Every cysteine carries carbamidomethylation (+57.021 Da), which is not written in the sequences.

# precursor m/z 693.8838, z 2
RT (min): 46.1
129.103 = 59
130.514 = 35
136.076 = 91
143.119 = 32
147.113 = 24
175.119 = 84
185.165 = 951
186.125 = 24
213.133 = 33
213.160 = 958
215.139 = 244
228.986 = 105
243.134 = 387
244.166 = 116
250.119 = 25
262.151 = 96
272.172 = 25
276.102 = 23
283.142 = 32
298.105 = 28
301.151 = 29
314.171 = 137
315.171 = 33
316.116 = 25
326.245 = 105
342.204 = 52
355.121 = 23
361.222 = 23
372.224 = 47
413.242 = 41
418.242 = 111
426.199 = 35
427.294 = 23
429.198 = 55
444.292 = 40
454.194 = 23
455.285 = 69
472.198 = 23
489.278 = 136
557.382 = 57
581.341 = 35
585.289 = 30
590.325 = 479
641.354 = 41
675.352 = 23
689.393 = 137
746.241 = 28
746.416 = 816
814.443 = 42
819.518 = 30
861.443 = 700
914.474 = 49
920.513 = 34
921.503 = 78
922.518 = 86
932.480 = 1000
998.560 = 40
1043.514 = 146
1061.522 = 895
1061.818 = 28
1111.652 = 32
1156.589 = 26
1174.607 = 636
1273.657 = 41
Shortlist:
#1 LVIEADGVTAGVSR: 99%
Theoretical neutral mass: 1385.7514 Da | Matched intensity: 85% | Cleavages seen: 12 of 13 | Measured neutral mass: 1385.753 Da | Order not shown by the fragments: L1-V2
What each peak is: 175.119: y1 | 185.165: a2 | 213.160: b2 | 215.139: IE-CO internal | 243.134: IE internal | 262.151: y2 | 298.105: EAD-H2O internal | 314.171: IEA internal | 316.116: EAD internal | 326.245: b3 | 342.204: VIE internal | 361.222: y3 | 413.242: VIEA internal | 418.242: y4 | 427.294: a4 | 429.198: IEAD internal | 455.285: b4 | 489.278: y5 | 590.325: y6 | 641.354: b6 | 689.393: y7 | 746.416: y8 | 861.443: y9 | 914.474: y10-H2O | 932.480: y10 | 1043.514: y11-H2O | 1061.522: y11 | 1156.589: y12-H2O | 1174.607: y12

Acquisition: For digestion, trypsin was used. The peptide ions were fragmented by HCD; the mass spectrometer was Orbitrap Exploris 480.